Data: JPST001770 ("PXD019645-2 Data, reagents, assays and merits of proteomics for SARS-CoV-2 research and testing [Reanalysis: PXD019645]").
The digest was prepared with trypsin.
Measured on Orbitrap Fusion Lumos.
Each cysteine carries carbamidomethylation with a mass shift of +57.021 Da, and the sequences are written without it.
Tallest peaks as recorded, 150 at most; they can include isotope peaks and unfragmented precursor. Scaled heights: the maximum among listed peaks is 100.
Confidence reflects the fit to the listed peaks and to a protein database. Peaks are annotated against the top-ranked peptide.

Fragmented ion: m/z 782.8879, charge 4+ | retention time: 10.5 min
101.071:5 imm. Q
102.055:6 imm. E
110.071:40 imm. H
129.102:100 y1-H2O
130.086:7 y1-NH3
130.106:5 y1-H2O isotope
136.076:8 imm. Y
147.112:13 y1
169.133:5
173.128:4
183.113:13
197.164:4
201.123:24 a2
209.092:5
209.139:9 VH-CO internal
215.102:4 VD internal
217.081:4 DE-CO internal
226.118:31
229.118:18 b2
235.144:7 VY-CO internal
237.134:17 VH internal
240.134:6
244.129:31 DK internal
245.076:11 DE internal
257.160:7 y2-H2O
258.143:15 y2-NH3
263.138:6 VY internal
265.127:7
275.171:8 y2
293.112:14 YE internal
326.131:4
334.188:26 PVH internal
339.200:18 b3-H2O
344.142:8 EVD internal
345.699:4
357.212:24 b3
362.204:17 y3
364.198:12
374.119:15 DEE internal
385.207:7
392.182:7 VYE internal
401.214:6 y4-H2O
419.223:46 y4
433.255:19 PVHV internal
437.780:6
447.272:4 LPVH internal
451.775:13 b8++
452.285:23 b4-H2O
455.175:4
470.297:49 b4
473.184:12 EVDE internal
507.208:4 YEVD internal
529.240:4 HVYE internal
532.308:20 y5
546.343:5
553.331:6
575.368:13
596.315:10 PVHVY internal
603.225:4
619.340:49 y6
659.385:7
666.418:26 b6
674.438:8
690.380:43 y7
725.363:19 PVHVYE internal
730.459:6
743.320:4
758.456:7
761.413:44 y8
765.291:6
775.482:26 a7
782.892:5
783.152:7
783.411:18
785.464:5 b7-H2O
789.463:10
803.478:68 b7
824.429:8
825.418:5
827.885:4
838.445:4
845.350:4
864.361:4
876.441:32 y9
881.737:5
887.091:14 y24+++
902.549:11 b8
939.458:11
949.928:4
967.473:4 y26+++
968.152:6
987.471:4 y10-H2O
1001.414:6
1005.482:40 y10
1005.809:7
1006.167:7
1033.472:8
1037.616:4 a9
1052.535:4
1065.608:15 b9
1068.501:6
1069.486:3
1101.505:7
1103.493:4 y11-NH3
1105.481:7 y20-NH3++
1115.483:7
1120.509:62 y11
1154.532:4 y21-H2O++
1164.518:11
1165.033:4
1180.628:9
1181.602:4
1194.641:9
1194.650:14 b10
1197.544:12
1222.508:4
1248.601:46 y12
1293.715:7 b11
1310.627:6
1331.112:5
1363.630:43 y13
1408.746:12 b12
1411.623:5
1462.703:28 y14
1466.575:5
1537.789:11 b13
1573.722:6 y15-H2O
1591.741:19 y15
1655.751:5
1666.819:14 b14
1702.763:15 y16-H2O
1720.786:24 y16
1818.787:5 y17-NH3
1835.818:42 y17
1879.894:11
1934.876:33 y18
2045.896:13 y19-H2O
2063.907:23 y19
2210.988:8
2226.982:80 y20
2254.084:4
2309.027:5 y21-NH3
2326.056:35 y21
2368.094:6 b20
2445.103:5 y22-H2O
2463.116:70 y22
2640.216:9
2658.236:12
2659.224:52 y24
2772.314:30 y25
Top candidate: LDKLPVHVYEVDEEVDKDEDAASLGSQK (99%)
Modifications: none; Calculated mass: 3127.5197 Da; Error: +0.9 ppm; Explained intensity: 80%; Backbone bonds with an ion: 25 of 27; Precursor neutral mass: 3127.522 Da